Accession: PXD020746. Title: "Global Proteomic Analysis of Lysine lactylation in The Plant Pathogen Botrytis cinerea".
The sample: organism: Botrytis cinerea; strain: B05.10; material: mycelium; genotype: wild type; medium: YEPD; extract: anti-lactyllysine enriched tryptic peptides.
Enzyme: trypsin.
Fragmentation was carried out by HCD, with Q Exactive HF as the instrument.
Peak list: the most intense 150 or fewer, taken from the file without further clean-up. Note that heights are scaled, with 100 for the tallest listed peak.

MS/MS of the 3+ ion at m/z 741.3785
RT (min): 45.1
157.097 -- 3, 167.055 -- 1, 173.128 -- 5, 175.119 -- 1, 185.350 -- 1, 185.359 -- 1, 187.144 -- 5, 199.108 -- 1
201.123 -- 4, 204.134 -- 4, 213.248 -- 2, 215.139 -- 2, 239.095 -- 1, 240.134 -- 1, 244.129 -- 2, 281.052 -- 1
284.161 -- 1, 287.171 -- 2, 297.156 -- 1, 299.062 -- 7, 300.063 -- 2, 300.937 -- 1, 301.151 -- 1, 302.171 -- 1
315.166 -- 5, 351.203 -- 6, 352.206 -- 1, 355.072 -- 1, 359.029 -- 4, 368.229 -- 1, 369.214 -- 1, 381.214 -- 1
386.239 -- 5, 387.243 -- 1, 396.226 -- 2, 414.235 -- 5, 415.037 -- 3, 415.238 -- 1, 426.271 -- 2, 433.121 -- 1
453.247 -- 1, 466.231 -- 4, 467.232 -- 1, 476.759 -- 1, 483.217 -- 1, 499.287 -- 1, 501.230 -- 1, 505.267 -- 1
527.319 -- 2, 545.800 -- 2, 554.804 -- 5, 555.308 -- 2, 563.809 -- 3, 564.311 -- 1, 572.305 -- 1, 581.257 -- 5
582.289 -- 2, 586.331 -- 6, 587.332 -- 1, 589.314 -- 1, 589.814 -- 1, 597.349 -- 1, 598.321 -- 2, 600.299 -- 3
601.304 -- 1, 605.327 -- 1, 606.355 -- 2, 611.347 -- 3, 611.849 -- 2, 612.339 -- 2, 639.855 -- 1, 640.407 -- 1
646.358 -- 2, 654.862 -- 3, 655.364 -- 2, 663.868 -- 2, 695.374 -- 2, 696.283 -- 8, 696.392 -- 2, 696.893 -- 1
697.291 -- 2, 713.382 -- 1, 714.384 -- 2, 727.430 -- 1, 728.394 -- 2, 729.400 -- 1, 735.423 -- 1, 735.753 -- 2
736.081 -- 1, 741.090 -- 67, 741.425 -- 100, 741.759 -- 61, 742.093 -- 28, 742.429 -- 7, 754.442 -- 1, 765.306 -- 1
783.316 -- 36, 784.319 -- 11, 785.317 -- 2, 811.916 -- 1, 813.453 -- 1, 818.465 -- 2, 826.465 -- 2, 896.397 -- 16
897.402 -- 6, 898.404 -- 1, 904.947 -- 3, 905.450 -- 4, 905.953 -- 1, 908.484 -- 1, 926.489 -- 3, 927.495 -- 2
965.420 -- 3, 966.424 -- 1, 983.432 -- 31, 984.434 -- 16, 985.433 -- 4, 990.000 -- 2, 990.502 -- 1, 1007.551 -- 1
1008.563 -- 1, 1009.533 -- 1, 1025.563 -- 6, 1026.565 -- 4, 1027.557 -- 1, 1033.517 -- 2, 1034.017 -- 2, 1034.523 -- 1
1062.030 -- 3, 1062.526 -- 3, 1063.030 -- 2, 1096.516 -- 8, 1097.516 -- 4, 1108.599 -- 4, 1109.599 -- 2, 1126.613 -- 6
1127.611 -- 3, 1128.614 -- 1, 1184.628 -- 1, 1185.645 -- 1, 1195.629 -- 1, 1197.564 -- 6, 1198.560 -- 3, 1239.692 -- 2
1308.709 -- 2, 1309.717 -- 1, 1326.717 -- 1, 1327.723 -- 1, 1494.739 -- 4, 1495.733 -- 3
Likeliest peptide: VGSGLGEKPTVTLSLSDDDFGK, very high, 99%
Formula: C96H156N24O36; Precursor mass error: +1.0 ppm; Cleavages seen: 18 of 21; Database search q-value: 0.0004
Peak identities:
157.10 → b2
173.13 → internal-TV-CO
187.14 → internal-TL-CO
199.11 → internal-PT
201.12 → internal-TV
204.13 → y2
215.14 → internal-TL
244.13 → b3
284.16 → internal-TVT-H2O
297.16 → internal-GEK-H2O
301.15 → b4
302.17 → internal-TVT
315.17 → internal-GEK
351.20 → y3
352.21 → y3 13C
386.24 → a5
387.24 → a5 13C
396.23 → b5-H2O
414.24 → b5
415.24 → b5 13C
426.27 → internal-KPTV
433.12 → internal-SDDD
453.25 → b6-H2O
466.23 → y4
467.23 → y4 13C
483.22 → y9-H2O 2+
554.80 → b12-H2O 2+
555.31 → b12-H2O 2+ 13C
563.81 → b12 2+
564.31 → b12 2+ 13C
572.31 → a7
581.26 → y5
582.29 → b7-H2O
600.30 → b7
601.30 → b7 13C
611.35 → b13-H2O 2+
611.85 → b13-H2O 2+ 13C
654.86 → b14-H2O 2+
655.36 → b14-H2O 2+ 13C
663.87 → b14 2+
696.28 → y6
697.29 → y6 13C
728.39 → b8
729.40 → b8 13C
765.31 → y7-H2O
783.32 → y7
784.32 → y7 13C
785.32 → y7 13C2
811.92 → y15 2+
896.40 → y8
897.40 → y8 13C
898.40 → y8 13C2
904.95 → y17 2+
905.45 → y17 2+ 13C
905.95 → y17 2+ 13C2
908.48 → b10-H2O
926.49 → b10
927.50 → b10 13C
965.42 → y9-H2O
966.42 → y9-H2O 13C
983.43 → y9
984.43 → y9 13C
985.43 → y9 13C2
990.00 → y19 2+
990.50 → y19 2+ 13C
1007.55 → b11-H2O
1025.56 → b11
1026.57 → b11 13C
1033.52 → y20 2+
1034.02 → y20 2+ 13C
1034.52 → y20 2+ 13C2
1062.03 → y21 2+
1062.53 → y21 2+ 13C
1063.03 → y21 2+ 13C2
1096.52 → y10
1097.52 → y10 13C
1108.60 → b12-H2O
1109.60 → b12-H2O 13C
1126.61 → b12
1127.61 → b12 13C
1128.61 → b12 13C2
1197.56 → y11
1198.56 → y11 13C
1239.69 → b13
1308.71 → b14-H2O
1309.72 → b14-H2O 13C
1326.72 → b14
1327.72 → b14 13C
1494.74 → y14
1495.73 → y14 13C